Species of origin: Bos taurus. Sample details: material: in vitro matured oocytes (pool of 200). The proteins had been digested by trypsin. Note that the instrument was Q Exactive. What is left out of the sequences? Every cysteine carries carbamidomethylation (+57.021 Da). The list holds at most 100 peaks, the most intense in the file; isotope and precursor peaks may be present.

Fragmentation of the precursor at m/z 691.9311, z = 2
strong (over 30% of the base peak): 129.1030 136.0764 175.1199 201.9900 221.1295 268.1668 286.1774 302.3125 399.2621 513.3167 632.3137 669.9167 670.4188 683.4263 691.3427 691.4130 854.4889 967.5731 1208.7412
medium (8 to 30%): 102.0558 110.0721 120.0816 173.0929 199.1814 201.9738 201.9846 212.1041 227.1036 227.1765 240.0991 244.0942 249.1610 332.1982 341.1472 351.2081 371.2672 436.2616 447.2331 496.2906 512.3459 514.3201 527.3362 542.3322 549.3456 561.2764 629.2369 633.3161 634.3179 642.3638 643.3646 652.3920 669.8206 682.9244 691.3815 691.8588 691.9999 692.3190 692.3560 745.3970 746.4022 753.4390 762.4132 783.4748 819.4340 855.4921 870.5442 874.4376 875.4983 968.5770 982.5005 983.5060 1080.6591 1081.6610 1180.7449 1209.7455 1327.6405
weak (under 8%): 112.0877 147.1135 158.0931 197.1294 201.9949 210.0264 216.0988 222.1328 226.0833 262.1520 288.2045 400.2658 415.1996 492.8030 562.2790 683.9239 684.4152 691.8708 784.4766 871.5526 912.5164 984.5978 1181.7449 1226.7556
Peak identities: 112.0877 (Imm-R-NH3) | 158.0931 (y1-NH3) | 173.0929 (b2) | 175.1199 (y1) | 199.1814 (internal LL-CO) | 227.1765 (internal LL) | 268.1668 (b3-H2O) | 286.1774 (b3) | 288.2045 (y2) | 371.2672 (a4) | 399.2621 (b4) | 400.2658 (b4 isotope) | 436.2616 (y8++) | 492.8030 (y9++) | 496.2906 (y5-NH3) | 512.3459 (b5) | 513.3167 (y5) | 514.3201 (y5 isotope) | 549.3456 (y10++) | 652.3920 (y6-NH3) | 682.9244 (prec-H2O++) | 683.4263 (prec-H2O++ isotope) | 683.9239 (prec-H2O++ 2nd isotope) | 753.4390 (y7-NH3) | 854.4889 (y8-NH3) | 855.4921 (y8-NH3 isotope) | 870.5442 (b8) | 871.5526 (b8 isotope) | 967.5731 (y9-NH3) | 968.5770 (y9-NH3 isotope) | 984.5978 (y9) | 1080.6591 (y10-NH3) | 1081.6610 (y10-NH3 isotope) | 1180.7449 (a12) | 1181.7449 (a12 isotope) | 1208.7412 (b12) | 1209.7455 (b12 isotope)
Putative IDs:
1) ATLLITTRPGALR (almost certain, 99%)
Formula: C61H111N19O17
Theoretical neutral mass: 1381.8405 Da
Mass error: +5.1 ppm
Matched intensity: 45%
Bond coverage: 7 of 12
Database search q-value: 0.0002
Neutral mass: 1381.848 Da